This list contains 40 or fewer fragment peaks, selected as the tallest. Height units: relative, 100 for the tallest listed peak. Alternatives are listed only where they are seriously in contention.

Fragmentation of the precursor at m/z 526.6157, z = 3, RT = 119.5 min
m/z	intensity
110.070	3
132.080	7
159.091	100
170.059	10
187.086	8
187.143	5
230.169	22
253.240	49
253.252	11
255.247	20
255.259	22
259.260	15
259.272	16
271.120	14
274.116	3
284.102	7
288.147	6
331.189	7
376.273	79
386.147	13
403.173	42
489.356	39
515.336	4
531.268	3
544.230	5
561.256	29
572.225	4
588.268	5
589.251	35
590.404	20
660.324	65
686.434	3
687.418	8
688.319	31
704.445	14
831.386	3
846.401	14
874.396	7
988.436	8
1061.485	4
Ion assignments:
159.091,immonium W
376.273,y1+
660.324,a5+
403.173,b3+
489.356,y2+
589.251,b4+
688.319,b5+
561.256,a4+
230.169,intact tag
590.404,y3+
704.445,y4+
271.120,b2-NH3+
846.401,a6+
386.147,b3-NH3+
988.436,b7+
687.418,y4-NH3+
874.396,b6+
288.147,b2+
572.225,b4-NH3+
686.434,y4-H2O+
Plausible peptides:
1. MRDWVWNTLK(+229.16) (very high)
Chemical formula: C70[13C]4H113N18[15N]O17S; Intensity explained: 73%; From protein: Citrate synthase (MGAL_10B048303, A0A8B6C153); Species: Mytilus galloprovincialis

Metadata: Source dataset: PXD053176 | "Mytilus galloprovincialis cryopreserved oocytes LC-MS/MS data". Source organism: Mytilus galloprovincialis. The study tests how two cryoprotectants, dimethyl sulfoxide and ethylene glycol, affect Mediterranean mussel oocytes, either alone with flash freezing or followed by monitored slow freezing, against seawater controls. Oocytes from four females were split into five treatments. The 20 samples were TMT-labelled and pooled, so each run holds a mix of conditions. Experimental condition: material: oocytes; multiplexed conditions: seawater control, DMSO 1.5 M, ethylene glycol 1.5 M, each cryoprotectant with flash freezing or monitored slow freezing; fraction: 7. Digested with trypsin. What were the spectra measured on? LTQ Orbitrap Elite.